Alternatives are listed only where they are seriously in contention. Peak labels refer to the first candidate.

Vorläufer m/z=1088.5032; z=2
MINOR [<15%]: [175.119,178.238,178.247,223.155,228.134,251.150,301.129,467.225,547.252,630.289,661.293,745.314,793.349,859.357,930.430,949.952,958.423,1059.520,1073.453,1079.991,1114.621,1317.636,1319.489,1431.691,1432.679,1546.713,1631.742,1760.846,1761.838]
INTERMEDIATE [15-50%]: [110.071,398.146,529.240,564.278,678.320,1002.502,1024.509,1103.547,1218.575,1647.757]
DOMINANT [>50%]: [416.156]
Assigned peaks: Imm-H 110.071; y1 175.119; int. HI-CO 223.155; int. IN 228.134; int. HI 251.150; int. YH 301.129; b3-H2O 398.146; b3 416.156; y3 467.225; b4 529.240; y4-NH3 547.252; y4 564.278; b5 630.289; y5-NH3 661.293; y5 678.320; b6 745.314; b7 859.357; a8 930.430; b8 958.423; y8 1002.502; b9 1073.453; precursor-NH3++ 1079.991; y9 1103.547; y10 1218.575; y11 1317.636; y12 1431.691; y13 1546.713; y14 1647.757; y15 1760.846; y15 isotope 1761.838
Shortlist:
* DYHITDNVDTPINNPYER [very strong]
Mods: none
Molecular formula: C94H138N26O34
Explained intensity: 82%
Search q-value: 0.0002
Residues the ladder does not order: D1-H3, P11-N13, Y16-E17

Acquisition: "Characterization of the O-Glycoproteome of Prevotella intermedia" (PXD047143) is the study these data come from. Organism of origin: Prevotella intermedia ATCC 25611 = DSM 20706. The sample: strain: ATCC 25611. Proteolytic enzyme: trypsin. Mass spectrometer: Orbitrap Fusion Lumos. Fragmentation method: HCD.